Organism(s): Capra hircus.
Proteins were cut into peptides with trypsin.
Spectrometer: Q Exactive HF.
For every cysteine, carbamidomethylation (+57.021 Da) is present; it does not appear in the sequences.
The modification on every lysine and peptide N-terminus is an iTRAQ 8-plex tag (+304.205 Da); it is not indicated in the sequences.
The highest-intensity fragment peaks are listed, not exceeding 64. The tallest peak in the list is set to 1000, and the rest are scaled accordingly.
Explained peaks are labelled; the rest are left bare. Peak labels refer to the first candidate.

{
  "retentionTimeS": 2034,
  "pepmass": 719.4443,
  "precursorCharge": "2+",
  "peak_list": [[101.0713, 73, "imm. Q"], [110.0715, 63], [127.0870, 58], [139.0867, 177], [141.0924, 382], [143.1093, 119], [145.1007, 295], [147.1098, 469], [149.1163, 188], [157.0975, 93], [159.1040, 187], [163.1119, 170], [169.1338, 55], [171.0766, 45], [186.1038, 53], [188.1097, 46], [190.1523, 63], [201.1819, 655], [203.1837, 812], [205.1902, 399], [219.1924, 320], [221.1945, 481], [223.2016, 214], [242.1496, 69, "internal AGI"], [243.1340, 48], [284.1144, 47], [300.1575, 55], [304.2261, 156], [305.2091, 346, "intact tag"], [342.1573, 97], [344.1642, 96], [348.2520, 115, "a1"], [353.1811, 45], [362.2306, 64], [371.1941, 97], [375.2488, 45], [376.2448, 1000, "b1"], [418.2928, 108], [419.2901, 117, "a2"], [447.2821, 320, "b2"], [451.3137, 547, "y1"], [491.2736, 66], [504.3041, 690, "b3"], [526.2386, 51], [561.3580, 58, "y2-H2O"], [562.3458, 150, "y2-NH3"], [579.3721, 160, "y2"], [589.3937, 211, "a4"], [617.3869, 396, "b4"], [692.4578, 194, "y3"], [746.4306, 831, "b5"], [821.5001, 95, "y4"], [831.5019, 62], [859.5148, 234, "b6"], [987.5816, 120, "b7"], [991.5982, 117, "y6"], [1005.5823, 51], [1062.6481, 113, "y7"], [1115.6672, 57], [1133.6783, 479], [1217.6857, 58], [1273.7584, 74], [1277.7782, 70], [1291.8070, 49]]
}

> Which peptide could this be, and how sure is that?
AAGIEIQK
Reliability: 99%
Also possible: none close

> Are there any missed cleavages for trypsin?
The peptide contains none.